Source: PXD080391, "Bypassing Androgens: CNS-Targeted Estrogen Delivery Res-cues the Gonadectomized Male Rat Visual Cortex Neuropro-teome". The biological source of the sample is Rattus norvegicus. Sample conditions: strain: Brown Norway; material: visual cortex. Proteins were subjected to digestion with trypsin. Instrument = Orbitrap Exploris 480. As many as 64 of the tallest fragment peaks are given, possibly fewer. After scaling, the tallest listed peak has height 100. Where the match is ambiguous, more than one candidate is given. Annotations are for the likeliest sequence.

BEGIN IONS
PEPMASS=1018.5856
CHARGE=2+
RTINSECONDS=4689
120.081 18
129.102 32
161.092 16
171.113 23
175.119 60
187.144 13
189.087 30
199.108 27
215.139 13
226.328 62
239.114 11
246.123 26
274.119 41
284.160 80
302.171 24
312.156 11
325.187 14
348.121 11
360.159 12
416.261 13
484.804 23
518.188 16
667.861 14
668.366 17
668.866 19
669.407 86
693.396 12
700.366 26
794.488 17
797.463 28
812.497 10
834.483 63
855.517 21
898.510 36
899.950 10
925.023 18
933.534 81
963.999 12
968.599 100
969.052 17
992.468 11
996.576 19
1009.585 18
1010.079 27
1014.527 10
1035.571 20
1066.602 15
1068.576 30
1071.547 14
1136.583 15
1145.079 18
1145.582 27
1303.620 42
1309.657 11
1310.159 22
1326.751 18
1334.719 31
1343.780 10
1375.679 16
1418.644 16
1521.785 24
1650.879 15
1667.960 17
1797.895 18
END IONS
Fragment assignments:
y1 175.119
y7 855.517
y8 968.599
y11 1343.780
y15 1667.960
y15++ 834.483
y17++ 933.534
y18++ 969.052
b2 171.113
b8 693.396
b11 1068.576
y9-NH3 1066.602
y11-NH3 1326.751
y17-NH3++ 925.023
parent-H2O++ 1009.585
parent-NH3++ 1010.079
internal PAGV 325.187
immonium F 120.081
Hits:
#1 VAPTPAGVFIDIPISNIRR (0.90)
Mods: none
Molecular formula: C93H154N26O25
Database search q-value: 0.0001
Order taken from the database: P3-T4, P5-V8, F9-D11, P13-R18
Probably co-isolated: SWEDVDPDVC[Carbamidomethyl]SLDEQLK (2+, m/z 1017.95): b2 274.119, b4 518.188, y8 992.468, y11 1303.620, y12 1418.644